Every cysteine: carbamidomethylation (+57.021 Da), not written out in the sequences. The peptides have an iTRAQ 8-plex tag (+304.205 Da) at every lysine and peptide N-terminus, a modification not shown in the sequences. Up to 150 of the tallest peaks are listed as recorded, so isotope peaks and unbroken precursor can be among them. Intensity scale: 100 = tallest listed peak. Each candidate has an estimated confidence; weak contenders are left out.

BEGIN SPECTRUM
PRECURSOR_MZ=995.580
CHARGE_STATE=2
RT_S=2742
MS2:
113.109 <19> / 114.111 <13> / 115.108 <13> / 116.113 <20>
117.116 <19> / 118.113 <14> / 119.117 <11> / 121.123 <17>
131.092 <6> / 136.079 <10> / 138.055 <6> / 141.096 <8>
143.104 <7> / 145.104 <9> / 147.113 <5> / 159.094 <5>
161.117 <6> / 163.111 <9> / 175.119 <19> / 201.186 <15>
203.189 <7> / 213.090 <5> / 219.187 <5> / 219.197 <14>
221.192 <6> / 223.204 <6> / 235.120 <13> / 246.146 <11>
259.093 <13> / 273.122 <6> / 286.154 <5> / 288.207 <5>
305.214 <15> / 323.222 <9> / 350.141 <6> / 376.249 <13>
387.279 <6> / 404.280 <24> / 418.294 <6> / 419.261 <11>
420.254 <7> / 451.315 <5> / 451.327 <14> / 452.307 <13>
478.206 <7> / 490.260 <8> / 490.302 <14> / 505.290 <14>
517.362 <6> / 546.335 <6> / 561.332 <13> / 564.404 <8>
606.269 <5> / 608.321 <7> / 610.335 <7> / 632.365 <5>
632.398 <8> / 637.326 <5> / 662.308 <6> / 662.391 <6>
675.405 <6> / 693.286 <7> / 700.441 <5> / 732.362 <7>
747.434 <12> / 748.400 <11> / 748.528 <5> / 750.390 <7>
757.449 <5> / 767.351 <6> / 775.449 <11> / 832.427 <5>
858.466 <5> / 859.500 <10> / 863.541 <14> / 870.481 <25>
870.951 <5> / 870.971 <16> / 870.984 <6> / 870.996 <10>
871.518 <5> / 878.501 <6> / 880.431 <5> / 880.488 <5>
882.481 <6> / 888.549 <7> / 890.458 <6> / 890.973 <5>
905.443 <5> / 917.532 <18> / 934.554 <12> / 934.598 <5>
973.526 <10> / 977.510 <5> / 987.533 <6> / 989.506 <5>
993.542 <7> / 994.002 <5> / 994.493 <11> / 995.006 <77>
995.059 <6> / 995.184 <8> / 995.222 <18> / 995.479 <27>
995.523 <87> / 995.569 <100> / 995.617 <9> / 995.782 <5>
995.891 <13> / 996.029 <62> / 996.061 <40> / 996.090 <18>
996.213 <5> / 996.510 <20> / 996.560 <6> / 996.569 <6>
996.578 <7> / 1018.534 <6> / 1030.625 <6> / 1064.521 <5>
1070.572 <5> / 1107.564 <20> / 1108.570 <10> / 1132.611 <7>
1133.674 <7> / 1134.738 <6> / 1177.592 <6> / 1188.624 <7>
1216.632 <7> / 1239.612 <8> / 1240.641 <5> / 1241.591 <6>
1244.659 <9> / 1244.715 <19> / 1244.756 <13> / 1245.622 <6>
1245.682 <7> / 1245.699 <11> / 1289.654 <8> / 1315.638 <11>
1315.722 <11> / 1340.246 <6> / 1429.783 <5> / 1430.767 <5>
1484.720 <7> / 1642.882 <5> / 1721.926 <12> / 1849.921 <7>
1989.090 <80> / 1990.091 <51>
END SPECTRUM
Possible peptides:
  NAATLIEDGTLAELVR: 90%
Molecular formula: C79[13C]7H148N23[15N]O29
Intensity explained: 15%
Bonds covered: 10 of 15
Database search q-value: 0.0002
Neutral mass: 1989.145 Da
Stretches of unproven order: T4-L5, G9-T10, L11-E13, L14-V15
Assignments: 116.113 = reporter; 117.116 = reporter; 113.109 = reporter; 175.119 = y1; 121.123 = reporter; 305.214 = intact tag; 490.302 = b2; 118.113 = reporter; 561.332 = b3; 115.108 = reporter; 114.111 = reporter; 775.449 = b5; 119.117 = reporter; 419.261 = b1; 973.526 = y9; 608.321 = y11^2; 1132.611 = b8; 888.549 = b6; 387.279 = y3; 871.518 = b6-NH3; 1429.783 = y13; 700.441 = y6; 757.449 = b5-H2O

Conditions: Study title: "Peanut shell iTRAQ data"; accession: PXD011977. The sample derives from Arachis hypogaea. Sample conditions: run type: fraction series; material: shell; extract: high-pH reversed-phase peptide fraction; itraq channels: mixed treatment conditions. Digest: trypsin. Spectra from TripleTOF 5600.